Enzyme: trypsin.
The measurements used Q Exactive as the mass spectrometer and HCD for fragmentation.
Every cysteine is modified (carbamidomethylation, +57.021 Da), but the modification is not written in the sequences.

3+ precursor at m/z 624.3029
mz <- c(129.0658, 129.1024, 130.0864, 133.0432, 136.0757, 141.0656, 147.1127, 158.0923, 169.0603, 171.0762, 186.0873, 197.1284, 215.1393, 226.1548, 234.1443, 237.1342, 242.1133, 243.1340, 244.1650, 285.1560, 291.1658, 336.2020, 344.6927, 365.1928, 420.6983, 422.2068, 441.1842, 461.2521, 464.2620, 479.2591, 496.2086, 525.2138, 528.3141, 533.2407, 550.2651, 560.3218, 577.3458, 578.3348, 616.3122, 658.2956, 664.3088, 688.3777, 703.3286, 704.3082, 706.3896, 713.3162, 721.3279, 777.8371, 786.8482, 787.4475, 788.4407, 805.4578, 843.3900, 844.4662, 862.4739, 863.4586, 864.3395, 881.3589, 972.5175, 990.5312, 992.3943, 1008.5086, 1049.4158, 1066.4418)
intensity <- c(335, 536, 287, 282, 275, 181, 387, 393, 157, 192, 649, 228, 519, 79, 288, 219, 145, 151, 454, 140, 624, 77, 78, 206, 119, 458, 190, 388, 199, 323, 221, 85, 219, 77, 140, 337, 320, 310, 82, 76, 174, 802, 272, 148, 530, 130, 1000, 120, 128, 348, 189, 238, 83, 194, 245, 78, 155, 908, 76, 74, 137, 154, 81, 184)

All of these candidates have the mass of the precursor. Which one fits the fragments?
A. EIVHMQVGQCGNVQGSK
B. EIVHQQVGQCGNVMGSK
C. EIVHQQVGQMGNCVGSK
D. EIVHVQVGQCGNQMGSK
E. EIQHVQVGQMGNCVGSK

D
Match counts for b and y ions: 5 for A, 6 for B, 8 for C, 17 for D and 7 for E.

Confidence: 0.99
Peak annotations:
y1-H2O	129.1024
y1-NH3	130.0864
imm C(cam)	133.0432
y1	147.1127
internal-GQ-CO	158.0923
internal-GQ	186.0873
a2	215.1393
y2	234.1443
internal-VH	237.1342
b2	243.1340
internal-QVG	285.1560
y3	291.1658
internal-VHV	336.2020
b6-H2O²⁺	344.6927
internal-HVQ	365.1928
y4	422.2068
y8²⁺	441.1842
b4-H2O	461.2521
internal-VHVQ	464.2620
b4	479.2591
y9-H2O²⁺	496.2086
y10-NH3²⁺	525.2138
y5-NH3	533.2407
y5	550.2651
b5-H2O	560.3218
b5	578.3348
y6	664.3088
b6-H2O	688.3777
y7-NH3	704.3082
b6	706.3896
y7	721.3279
b7-H2O	787.4475
b7	805.4578
b8-H2O	844.4662
b8	862.4739
y8-NH3	864.3395
y8	881.3589
b9-H2O	972.5175
b9	990.5312
y9-NH3	992.3943
y10-NH3	1049.4158
y10	1066.4418